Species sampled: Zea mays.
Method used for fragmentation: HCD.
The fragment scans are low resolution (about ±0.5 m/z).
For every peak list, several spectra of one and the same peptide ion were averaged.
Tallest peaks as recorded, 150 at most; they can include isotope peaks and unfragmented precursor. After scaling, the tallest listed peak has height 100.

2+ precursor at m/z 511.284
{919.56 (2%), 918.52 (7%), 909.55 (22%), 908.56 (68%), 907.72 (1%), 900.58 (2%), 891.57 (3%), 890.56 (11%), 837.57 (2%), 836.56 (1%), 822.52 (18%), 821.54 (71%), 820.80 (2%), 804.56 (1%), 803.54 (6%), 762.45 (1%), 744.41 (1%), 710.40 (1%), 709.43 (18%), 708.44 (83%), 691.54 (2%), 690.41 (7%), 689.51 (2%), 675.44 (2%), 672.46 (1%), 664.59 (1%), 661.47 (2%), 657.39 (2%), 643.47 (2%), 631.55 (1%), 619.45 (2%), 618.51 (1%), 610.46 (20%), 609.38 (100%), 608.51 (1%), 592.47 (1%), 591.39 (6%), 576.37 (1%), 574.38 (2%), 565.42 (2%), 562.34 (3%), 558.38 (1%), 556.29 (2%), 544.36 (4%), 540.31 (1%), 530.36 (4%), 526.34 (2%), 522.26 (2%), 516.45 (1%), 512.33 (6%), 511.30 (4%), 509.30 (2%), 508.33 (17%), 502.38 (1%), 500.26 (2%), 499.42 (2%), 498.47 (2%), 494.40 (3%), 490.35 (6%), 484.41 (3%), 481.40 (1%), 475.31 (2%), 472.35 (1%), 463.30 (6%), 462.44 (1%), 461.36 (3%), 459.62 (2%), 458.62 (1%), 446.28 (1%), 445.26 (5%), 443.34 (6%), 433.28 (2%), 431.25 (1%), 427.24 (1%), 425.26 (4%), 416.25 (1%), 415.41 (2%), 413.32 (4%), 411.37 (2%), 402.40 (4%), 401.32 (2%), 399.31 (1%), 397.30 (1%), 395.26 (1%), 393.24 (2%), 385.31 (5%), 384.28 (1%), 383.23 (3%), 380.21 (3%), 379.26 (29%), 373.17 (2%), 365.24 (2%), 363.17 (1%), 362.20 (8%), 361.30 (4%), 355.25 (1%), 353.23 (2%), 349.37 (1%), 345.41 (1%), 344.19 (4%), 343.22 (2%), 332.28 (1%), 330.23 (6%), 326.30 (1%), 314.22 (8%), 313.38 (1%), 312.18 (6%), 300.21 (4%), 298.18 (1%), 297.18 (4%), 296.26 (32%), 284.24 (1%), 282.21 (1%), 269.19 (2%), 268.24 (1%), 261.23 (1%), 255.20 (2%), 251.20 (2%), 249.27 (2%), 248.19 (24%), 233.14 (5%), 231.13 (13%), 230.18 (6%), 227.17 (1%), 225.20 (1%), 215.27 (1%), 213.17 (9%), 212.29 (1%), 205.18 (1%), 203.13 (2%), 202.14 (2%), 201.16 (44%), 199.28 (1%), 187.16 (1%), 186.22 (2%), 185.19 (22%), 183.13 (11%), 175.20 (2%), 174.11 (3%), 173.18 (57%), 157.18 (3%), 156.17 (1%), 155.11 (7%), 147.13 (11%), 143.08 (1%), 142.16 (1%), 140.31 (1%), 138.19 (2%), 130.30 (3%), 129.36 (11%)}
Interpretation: LSLVTEMTK (0.99)
Mods: none
Calculated monoisotopic mass: 1020.5525 Da
Peak labels: 147.13 -> y1 | 173.18 -> a2 | 183.13 -> b2-H2O | 201.16 -> b2 | 230.18 -> y2-H2O | 231.13 -> y2-NH3 | 248.19 -> y2 | 296.26 -> b3-H2O | 314.22 -> b3 | 361.30 -> y3-H2O | 362.20 -> y3-NH3 | 363.17 -> y3-NH3 iso1 | 379.26 -> y3 | 380.21 -> y3 iso1 | 385.31 -> a4 | 413.32 -> b4 | 490.35 -> y4-H2O | 508.33 -> y4 | 509.30 -> y4 iso1 | 591.39 -> y5-H2O | 592.47 -> y5-H2O iso1 | 609.38 -> y5 | 610.46 -> y5 iso1 | 643.47 -> b6 | 690.41 -> y6-H2O | 691.54 -> y6-H2O iso1 | 708.44 -> y6 | 709.43 -> y6 iso1 | 803.54 -> y7-H2O | 804.56 -> y7-H2O iso1 | 821.54 -> y7 | 822.52 -> y7 iso1 | 890.56 -> y8-H2O | 908.56 -> y8 | 909.55 -> y8 iso1